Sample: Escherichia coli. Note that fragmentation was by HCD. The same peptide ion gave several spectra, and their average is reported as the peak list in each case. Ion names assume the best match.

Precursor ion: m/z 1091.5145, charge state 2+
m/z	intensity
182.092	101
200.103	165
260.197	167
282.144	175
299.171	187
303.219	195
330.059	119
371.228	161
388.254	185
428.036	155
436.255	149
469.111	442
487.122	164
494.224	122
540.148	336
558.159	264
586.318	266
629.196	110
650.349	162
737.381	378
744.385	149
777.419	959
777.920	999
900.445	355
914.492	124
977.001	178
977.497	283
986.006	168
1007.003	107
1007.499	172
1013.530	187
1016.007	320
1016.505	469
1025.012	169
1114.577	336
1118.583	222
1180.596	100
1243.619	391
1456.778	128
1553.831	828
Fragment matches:
  586.32 y5
  744.39 y7 +SA
  914.49 y9 +GI
  1118.58 y11 +GF
  1456.78 y14 +PLQ
  1553.83 y15 +P
  777.42 y15++
  487.12 b3 +EY(ph)N
  558.16 b4 +A
  629.20 b5 +A
  469.11 b3-H2O
  540.15 b4-H2O
  299.17 LQG internal
  436.26 PPLQ internal
  777.92 y15++ M+1
Top hit: EY(ph)NAAPPLQGFGISAPDQVK (90%)
Elemental formula: C95H145N24O33P
Intensity explained: 50%
Taxon: Escherichia coli